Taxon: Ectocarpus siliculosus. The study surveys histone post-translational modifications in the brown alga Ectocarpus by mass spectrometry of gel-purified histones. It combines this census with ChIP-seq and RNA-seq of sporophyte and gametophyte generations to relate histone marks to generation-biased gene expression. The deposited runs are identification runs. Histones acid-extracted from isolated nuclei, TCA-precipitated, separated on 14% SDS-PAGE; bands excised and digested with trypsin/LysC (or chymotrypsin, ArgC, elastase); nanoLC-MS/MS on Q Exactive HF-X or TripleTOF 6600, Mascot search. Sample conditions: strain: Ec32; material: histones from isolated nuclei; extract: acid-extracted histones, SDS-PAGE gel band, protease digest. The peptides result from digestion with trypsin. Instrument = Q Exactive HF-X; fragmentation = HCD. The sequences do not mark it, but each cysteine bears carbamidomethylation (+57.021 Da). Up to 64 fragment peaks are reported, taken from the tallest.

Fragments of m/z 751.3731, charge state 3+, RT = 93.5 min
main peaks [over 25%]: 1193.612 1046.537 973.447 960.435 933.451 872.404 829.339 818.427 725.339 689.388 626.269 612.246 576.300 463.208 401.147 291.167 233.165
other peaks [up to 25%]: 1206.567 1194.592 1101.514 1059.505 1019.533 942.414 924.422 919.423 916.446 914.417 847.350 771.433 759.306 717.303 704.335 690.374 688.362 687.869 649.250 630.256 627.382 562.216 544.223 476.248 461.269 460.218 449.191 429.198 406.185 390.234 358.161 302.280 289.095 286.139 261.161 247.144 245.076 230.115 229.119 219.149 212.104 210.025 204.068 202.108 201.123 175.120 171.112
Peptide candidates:
  VADEM(+15.99)SPTLVFIDEIDAVGSK [0.99]
Modified residues: oxidation on M5
Elemental formula: C98H158N22O36S
Monoisotopic mass: 2251.0930 Da
Error: +2.0 ppm
Explained intensity: 51%
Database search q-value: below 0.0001
From protein: AAA+ ATPase domain-containing protein (Esi_0453_0018, D7G1N3)
Protein's organism: Ectocarpus siliculosus
Order taken from the database: V1-A2, E4-M5, P7-T8, G19-K21
Fragment matches:
291.17,y3 +GSK
390.23,y4 +V
461.27,y5 +A
576.30,y6 +D
689.39,y7 +I
818.43,y8 +E
933.45,y9 +D
1046.54,y10 +I
1193.61,y11 +F
171.11,b2 +VA
286.14,b3 +D
562.22,b5 +EM(+15.99)
649.25,b6 +S
847.35,b8 +PT
960.44,b9 +L
1059.51,b10 +V
1206.57,b11 +F
829.34,b8-H2O
942.41,b9-H2O
201.12,internal-ID-CO
219.15,internal-VF-CO
229.12,internal-ID
233.17,internal-FI-CO
245.08,internal-DE
247.14,internal-VF
261.16,internal-FI
358.16,internal-IDE
429.20,internal-EIDA